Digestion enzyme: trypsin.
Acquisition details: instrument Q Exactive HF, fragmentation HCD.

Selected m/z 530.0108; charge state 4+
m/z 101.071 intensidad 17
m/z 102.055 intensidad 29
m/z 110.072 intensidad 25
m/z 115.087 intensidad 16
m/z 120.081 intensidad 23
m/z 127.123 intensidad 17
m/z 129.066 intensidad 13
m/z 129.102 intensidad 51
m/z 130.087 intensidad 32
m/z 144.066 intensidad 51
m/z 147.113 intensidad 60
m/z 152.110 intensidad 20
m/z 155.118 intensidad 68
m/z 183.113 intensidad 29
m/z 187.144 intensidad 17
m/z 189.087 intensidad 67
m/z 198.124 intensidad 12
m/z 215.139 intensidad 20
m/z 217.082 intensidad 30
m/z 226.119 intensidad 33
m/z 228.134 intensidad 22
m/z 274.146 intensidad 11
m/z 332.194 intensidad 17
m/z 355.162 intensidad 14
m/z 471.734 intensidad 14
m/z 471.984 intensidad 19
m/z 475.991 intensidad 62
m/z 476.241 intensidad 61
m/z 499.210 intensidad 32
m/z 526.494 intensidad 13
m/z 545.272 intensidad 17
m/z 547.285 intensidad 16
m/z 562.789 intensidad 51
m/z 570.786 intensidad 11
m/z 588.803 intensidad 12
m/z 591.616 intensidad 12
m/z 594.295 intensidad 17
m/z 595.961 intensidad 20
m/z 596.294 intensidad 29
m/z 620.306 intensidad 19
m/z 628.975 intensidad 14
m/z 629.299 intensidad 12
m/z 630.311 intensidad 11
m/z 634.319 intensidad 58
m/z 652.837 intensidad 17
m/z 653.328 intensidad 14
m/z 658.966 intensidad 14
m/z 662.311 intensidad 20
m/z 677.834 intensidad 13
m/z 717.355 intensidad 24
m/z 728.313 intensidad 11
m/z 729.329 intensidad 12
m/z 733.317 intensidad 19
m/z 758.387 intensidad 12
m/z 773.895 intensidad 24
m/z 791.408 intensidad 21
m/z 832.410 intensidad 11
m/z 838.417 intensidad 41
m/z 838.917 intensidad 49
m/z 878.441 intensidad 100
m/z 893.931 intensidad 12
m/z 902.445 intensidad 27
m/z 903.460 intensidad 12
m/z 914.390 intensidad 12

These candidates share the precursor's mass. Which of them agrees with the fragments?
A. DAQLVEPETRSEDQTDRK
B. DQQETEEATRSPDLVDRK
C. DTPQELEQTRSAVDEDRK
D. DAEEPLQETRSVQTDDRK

Choose C, DTPQELEQTRSAVDEDRK.

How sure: near certain
Peak identities:
101.071  immonium Q
102.055  immonium E
129.102  y1-H2O
130.087  y1-NH3
147.113  y1
152.110  y2²⁺
189.087  a2
217.082  b2
274.146  y4²⁺
355.162  internal PQE
475.991  y16⁴⁺
476.241  y16⁴⁺ isotope
547.285  y4
588.803  y10²⁺
634.319  y16³⁺
652.837  y11²⁺
662.311  y5
717.355  y12²⁺
773.895  y13²⁺
832.410  y7
838.417  y14²⁺
838.917  y14²⁺ isotope
893.931  y15-NH3²⁺
902.445  y15²⁺